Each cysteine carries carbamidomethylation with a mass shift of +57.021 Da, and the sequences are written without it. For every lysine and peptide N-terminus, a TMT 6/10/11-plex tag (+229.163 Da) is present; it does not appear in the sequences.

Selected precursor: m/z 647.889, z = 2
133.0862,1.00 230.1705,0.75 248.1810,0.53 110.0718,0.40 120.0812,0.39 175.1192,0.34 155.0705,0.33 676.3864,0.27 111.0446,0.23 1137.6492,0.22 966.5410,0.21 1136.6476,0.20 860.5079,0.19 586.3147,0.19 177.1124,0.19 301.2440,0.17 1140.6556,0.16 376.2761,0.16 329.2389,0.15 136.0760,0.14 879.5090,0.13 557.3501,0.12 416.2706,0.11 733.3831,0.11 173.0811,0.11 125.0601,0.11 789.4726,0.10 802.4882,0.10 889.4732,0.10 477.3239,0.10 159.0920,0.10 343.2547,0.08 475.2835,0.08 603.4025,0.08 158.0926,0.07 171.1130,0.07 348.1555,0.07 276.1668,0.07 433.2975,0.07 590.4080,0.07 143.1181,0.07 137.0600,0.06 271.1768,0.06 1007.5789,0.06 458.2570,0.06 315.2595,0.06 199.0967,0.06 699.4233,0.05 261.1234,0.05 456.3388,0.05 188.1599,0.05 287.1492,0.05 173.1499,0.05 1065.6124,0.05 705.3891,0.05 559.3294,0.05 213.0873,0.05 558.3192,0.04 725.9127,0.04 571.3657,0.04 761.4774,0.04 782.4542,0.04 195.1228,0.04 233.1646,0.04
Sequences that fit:
1. VSPYIAFLR (99%)
Modifications: only the fixed ones; Share of listed intensity explained: 36%; Backbone bonds with an ion: 8 of 8; Precursor neutral mass: 1293.763 Da
Peak assignments:
120.0812,immonium F
136.0760,immonium Y
158.0926,y1-NH3
175.1192,y1
230.1705,intact tag
271.1768,y2-NH3
301.2440,a1
329.2389,b1
348.1555,internal-SPY
416.2706,b2
676.3864,b4
761.4774,a5
782.4542,y6
789.4726,b5
860.5079,b6
879.5090,y7
966.5410,y8
1007.5789,b7
Probably mixed in: NNQFVGLAIDEDNQPDLTK, charge 4, m/z 648.09; its peaks: y1 376.2761, b2 458.2570, y2 477.3239, b3 586.3147, y3 590.4080, b4 733.3831, y5 802.4882, b6 889.4732

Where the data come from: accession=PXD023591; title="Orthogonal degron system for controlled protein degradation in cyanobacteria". Sample origin: Synechococcus elongatus PCC 7942 = FACHB-805. Sample conditions: strain: PCC 7942; method: TMT labelling, nanoLC-MS/MS Q Exactive HF-X, HCD DDA; mixed conditions: uninduced, 2 h induced, 4 h induced degron system (3 replicates each). Proteolytic enzyme: trypsin.